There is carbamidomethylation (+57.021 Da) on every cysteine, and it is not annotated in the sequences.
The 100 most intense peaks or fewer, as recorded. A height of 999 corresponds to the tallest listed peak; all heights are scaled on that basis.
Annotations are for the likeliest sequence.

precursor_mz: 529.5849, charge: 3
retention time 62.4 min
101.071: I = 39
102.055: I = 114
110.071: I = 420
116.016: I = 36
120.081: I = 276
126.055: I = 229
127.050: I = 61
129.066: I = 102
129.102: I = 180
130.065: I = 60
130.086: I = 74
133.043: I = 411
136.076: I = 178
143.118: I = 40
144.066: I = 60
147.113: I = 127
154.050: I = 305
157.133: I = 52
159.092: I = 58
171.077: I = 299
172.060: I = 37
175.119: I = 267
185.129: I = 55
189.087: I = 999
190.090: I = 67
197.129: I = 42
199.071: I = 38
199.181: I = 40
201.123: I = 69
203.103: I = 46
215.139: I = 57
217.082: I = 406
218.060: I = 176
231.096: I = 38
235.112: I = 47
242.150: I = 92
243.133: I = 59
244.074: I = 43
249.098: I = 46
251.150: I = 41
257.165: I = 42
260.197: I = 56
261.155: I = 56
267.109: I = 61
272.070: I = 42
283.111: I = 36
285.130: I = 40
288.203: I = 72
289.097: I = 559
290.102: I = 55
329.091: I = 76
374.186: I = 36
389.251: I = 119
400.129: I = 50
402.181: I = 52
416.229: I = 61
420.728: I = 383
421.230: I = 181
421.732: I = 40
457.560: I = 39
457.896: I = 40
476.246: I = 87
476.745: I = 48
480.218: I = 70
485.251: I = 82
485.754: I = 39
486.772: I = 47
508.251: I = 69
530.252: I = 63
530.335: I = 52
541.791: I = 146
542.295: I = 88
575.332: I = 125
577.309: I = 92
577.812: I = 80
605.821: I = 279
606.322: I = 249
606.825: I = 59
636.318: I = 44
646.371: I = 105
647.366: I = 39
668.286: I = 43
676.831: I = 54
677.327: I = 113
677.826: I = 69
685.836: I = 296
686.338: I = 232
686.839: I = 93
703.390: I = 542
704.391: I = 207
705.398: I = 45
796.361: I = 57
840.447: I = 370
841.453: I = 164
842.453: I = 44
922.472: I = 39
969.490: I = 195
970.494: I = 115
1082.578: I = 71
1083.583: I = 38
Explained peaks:
101.071 → GA-CO internal
102.055 → imm E
110.071 → imm H
129.066 → GA internal
133.043 → imm C(cam)
157.133 → AL-CO internal
159.092 → imm W
175.119 → y1+
185.129 → AL internal
189.087 → a2+
190.090 → a2+ isotope
197.129 → TL-H2O internal
199.071 → b2-H2O+
215.139 → TL internal
217.082 → b2+
218.060 → CG internal
242.150 → GAL internal
243.133 → LE internal
249.098 → EH-H2O internal
267.109 → EH internal
288.203 → y2+
289.097 → CGA internal
290.102 → CGA internal isotope
389.251 → y3+
402.181 → CGAL internal
420.728 → y7++
421.230 → y7++ isotope
421.732 → y7++ 2nd isotope
457.560 → y12+++
457.896 → y12+++ isotope
476.246 → y8-H2O++
476.745 → y8-H2O++ isotope
485.251 → y8++
485.754 → y8++ isotope
541.791 → y9++
542.295 → y9++ isotope
575.332 → y4+
577.309 → y10++
577.812 → y10++ isotope
605.821 → y11++
606.322 → y11++ isotope
606.825 → y11++ 2nd isotope
646.371 → y5+
676.831 → y12-H2O++
677.327 → y12-NH3++
677.826 → y12-NH3++ isotope
685.836 → y12++
686.338 → y12++ isotope
686.839 → y12++ 2nd isotope
703.390 → y6+
704.391 → y6+ isotope
705.398 → y6+ 2nd isotope
840.447 → y7+
841.453 → y7+ isotope
842.453 → y7+ 2nd isotope
969.490 → y8+
970.494 → y8+ isotope
1082.578 → y9+
1083.583 → y9+ isotope
What it could be:
1) SECGALEHGAWTLR, 99%
Modifications: only the fixed ones
Explained intensity: 74%
Bond coverage: 12 of 13
Neutral mass: 1585.733 Da
Residues whose order the peaks leave open: S1-E2

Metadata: The study's record names Homo sapiens and Mus musculus. Sample conditions: material: pancreatic islets. The enzyme used for digestion was trypsin. The peptide ions were fragmented by HCD; the mass spectrometer was Q Exactive.